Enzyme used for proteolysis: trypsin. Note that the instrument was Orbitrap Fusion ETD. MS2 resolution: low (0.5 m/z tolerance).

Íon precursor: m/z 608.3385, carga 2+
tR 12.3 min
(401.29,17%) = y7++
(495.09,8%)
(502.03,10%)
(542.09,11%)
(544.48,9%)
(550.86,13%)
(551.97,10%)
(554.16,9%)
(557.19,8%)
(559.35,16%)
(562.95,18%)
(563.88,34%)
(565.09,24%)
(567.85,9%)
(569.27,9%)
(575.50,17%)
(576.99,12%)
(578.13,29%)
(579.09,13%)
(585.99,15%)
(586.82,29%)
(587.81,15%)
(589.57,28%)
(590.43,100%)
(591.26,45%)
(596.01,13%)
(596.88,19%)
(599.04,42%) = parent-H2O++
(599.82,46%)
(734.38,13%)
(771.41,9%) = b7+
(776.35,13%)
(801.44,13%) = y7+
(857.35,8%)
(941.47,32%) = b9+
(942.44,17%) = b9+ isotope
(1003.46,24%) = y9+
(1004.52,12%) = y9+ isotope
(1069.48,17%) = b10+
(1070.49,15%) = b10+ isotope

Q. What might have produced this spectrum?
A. VISDAREAVQK 99%

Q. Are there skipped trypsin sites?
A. 1, namely after R6.

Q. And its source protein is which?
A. Serum amyloid A-3 protein (Saa3, P04918), residues 75 to 85.

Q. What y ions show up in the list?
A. y7 and y9.